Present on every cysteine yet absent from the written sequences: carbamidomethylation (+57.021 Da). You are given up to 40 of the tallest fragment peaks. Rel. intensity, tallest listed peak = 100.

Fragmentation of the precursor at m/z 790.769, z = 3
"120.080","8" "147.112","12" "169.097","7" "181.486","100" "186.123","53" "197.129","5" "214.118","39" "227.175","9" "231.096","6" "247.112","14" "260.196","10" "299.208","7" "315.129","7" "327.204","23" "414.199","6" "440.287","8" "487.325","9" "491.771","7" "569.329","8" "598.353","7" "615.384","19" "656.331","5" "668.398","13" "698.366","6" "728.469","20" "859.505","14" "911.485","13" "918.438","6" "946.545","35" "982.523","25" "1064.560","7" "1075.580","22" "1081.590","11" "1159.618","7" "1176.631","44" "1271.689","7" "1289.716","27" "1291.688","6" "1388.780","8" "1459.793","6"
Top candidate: NVILEVNEAVLTESMIQNLIK (0.99)
PTMs: none; Chemical formula: C104H180N26O34S; Calculated mass: 2369.2876 Da; Matched intensity: 74%; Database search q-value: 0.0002; Organism: Homo sapiens; Observed mass: 2369.285 Da
Annotated peaks:
186.123 → a2
1176.631 → y10
214.118 → b2
946.545 → y8
1289.716 → y11
982.523 → b9
327.204 → b3
1075.580 → y9
728.469 → y6
615.384 → y5
859.505 → y7
668.398 → b6
911.485 → b8
147.112 → y1
1081.590 → b10
260.196 → y2
487.325 → y4
227.175 → int IL
1388.780 → y12
440.287 → b4
569.329 → b5
1159.618 → y10-NH3
315.129 → int NEA
1064.560 → b10-NH3
299.208 → a3
598.353 → y5-NH3
1271.689 → y11-H2O
414.199 → int VNEA
231.096 → int TE

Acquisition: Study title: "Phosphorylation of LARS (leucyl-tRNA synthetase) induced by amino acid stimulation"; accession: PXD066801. Sample: Homo sapiens. Experimental condition: strain: HEK293T; material: cells; genotype: overexpression of FLAG-tagged LARS; extract: anti-FLAG affinity purification, in-gel digest of LARS band. Proteins were proteolysed with trypsin. Data were collected on Orbitrap Eclipse.